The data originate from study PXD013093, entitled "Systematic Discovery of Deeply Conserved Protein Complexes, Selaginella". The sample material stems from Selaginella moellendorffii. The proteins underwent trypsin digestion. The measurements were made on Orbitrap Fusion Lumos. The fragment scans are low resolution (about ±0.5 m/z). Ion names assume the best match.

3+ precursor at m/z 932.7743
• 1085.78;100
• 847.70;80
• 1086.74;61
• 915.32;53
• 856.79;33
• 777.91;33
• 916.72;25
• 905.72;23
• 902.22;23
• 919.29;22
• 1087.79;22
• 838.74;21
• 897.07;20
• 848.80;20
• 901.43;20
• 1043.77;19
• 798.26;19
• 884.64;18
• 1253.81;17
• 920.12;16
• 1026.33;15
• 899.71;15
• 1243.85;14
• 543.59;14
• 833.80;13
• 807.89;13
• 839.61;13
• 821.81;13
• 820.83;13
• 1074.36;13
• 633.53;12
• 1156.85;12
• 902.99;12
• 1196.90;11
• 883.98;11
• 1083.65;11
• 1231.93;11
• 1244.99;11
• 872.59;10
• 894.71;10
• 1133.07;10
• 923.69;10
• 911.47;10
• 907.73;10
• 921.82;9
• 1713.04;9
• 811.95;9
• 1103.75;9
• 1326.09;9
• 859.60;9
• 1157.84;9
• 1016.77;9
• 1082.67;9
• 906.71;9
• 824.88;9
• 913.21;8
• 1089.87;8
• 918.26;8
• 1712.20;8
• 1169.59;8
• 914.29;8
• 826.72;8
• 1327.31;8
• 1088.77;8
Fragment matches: y(5) 633.53; y(7) +LI 859.60; y(9) +PE 1085.78; y(9)(2+) 543.59; y(10) +A 1156.85; y(11) +S 1243.85; b(16)(2+) 856.79; b(19)(2+) +PEL 1026.33; b(20)(2+) +I 1082.67; b(22)(2+) +VE 1196.90; b(24)(2+) +EE 1326.09; b(16)-H2O(2+) 847.70; y(9) M+1 1086.74; y(10) M+1 1157.84; y(11) M+1 1244.99
Rank 1: VAVDDQVEHSDTQESAPELIVEEEK, 90%
Modified residues: none; Explained intensity: 36%; Cleavages seen: 8 of 24; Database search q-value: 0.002; Protein: Uncharacterized protein (SELMODRAFT_444278, D8S8M4); Protein positions: 934-958; Protein's organism: Selaginella moellendorffii; Neutral mass: 2795.301 Da; Order taken from the database: V1-E14, P17-E18, V21-E22